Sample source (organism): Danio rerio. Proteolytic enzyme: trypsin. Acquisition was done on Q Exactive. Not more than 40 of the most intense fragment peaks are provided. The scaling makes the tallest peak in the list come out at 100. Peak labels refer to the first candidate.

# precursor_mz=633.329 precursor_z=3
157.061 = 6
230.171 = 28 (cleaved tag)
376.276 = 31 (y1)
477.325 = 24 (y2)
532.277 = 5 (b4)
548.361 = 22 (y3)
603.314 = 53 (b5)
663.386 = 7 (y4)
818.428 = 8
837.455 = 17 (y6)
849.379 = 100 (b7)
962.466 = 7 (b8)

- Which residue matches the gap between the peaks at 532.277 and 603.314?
  The residue matching the gap of 71.037 is alanine (A), residue mass 71.037.

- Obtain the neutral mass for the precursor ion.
  Take the m/z, subtract 1.00728, multiply what remains by 3, and you get 1896.965 Da.

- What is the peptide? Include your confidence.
  (tmt)-GMGGAMDLVSSDATK(tmt), 0.99

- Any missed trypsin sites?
  Count: 0.